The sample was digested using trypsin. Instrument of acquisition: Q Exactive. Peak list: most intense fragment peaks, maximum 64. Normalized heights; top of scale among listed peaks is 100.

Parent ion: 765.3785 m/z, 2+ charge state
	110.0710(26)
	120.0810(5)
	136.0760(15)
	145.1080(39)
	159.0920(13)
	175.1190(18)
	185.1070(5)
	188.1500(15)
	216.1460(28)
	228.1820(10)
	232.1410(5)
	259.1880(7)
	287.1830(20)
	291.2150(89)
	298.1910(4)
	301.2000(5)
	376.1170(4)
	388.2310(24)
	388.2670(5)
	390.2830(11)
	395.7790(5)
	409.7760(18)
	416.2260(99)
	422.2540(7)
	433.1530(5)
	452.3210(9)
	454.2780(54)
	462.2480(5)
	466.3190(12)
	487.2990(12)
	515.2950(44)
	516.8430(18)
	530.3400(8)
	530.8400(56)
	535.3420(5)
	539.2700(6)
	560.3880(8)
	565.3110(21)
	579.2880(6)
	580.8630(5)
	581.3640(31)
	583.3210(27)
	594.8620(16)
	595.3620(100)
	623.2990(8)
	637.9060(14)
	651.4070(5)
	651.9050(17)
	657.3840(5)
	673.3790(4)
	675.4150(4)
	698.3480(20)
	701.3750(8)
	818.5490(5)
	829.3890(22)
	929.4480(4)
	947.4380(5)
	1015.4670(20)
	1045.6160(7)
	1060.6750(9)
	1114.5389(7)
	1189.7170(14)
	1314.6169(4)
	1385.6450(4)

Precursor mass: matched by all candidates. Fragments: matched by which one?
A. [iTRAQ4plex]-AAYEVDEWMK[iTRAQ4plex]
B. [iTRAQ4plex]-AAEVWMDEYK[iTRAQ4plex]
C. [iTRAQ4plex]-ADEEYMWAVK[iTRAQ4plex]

It's B: [iTRAQ4plex]-AAEVWMDEYK[iTRAQ4plex]. How many b and y ions match? 6 for A, 14 for B and 4 for C.

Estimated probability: 0.99
Explained peaks:
- 136.0760: immonium Y
- 145.1080: intact tag
- 159.0920: immonium W
- 188.1500: a1
- 216.1460: b1
- 259.1880: a2
- 287.1830: b2
- 291.2150: y1
- 376.1170: internal-MDE
- 388.2310: a3
- 416.2260: b3
- 433.1530: internal-WMD
- 454.2780: y2
- 487.2990: a4
- 515.2950: b4
- 565.3110: y3-H2O
- 583.3210: y3
- 673.3790: a5
- 698.3480: y4
- 701.3750: b5
- 829.3890: y5
- 947.4380: b7
- 1015.4670: y6
- 1114.5389: y7
- 1314.6169: y9